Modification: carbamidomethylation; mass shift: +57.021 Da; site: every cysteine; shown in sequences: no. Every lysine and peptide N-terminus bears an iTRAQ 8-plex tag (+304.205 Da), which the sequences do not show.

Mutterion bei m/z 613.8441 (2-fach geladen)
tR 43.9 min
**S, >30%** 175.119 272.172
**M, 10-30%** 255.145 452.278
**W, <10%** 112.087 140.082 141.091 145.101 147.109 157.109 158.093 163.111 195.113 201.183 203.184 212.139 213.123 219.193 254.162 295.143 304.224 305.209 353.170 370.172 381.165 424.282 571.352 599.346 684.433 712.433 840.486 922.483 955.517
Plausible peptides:
1) FFLQDPR (very strong)
Molecular formula: C51[13C]7H87N14[15N]O14
Calculated monoisotopic mass: 1225.6762 Da
Precursor mass error: -2.1 ppm
Share of listed intensity explained: 84%
Cleavages seen: 6 of 6
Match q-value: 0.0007
Neutral mass: 1225.674 Da
Fragment ions:
- immonium R-NH3, 112.087
- y(1)-H2O, 157.109
- y(1)-NH3, 158.093
- y(1), 175.119
- y(2)-H2O, 254.162
- y(2)-NH3, 255.145
- y(2), 272.172
- y(3)-NH3, 370.172
- a(1), 424.282
- b(1), 452.278
- a(2), 571.352
- b(2), 599.346
- a(3), 684.433
- b(3), 712.433
- b(4), 840.486
- b(5), 955.517

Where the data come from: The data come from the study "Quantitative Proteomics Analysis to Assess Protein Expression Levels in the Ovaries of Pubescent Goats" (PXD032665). Taxon: Capra hircus. Experimental condition: strain: Anhui white goat; material: ovary; itraq mix: prepubertal and pubertal ovaries. The proteins underwent trypsin digestion. The measurements were made on Q Exactive HF.